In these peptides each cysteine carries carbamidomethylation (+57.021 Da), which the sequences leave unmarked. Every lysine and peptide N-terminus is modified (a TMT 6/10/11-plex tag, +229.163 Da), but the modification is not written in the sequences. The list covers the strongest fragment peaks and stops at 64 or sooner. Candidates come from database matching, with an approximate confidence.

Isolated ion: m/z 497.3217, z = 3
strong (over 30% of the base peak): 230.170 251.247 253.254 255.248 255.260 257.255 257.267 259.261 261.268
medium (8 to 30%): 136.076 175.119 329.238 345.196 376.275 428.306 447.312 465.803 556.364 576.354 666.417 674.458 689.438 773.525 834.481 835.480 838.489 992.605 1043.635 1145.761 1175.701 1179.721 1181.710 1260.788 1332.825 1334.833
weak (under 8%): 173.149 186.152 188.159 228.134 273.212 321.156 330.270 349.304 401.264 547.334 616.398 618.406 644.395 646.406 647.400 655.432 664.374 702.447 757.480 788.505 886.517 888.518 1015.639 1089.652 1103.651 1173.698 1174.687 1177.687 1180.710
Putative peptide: DKVLEAK [90%]
Formula: C59[13C]12H123N12[15N]3O18
Monoisotopic mass: 1488.9484 Da
From protein: ZP domain-containing protein (MGAL_10B087454, A0A8B6F315)
Protein's organism: Mytilus galloprovincialis
Precursor neutral mass: 1488.943 Da
Explained peaks:
  230.17 tag ion
  345.20 b1
  376.28 y1
  401.26 b3++
  447.31 y2
  576.35 y3
  674.46 a2
  689.44 y4
  702.45 b2
  773.53 a3
  788.51 y5
  1145.76 y6

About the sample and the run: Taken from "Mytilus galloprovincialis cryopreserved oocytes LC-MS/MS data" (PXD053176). Sample source (organism): Mytilus galloprovincialis. The sample: material: oocytes; multiplexed conditions: seawater control, DMSO 1.5 M, ethylene glycol 1.5 M, each cryoprotectant with flash freezing or monitored slow freezing; fraction: 5. The protease used was trypsin. MS/MS acquired on LTQ Orbitrap Elite.